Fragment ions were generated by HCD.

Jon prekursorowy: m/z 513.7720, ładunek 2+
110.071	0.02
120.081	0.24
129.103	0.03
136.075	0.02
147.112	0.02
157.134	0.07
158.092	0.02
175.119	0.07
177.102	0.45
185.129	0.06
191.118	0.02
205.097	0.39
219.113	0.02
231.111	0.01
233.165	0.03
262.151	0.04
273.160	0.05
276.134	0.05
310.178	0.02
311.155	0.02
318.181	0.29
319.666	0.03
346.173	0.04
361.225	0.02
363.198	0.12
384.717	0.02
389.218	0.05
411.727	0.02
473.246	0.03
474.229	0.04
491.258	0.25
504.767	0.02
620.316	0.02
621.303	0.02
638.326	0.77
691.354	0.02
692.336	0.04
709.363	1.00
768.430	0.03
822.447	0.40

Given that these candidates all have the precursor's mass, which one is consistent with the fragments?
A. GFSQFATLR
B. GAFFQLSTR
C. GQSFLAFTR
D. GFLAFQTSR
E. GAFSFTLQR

Answer: D
b and y ions matched: 4 for A, 3 for B, 1 for C, 12 for D and 2 for E.

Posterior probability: 99%
What each peak is: y_1 175.119, y_2 262.151, y_3 363.198, y_4 491.258, y_5 638.326, y_5++ 319.666, y_6 709.363, y_7 822.447, y_7++ 411.727, b_2 205.097, b_3 318.181, b_4 389.218, y_1-NH3 158.092, y_3-NH3 346.173, y_4-H2O 473.246, y_4-NH3 474.229, y_5-H2O 620.316, y_5-NH3 621.303, y_5-NH3++ 311.155, y_6-H2O 691.354, y_6-NH3 692.336, a_2 177.102, a_4 361.225, precursor-H2O++ 504.767, int. LA-CO 157.134, int. LA 185.129, int. AF-CO 191.118, int. AF 219.113, int. FQ 276.134, imm. F 120.081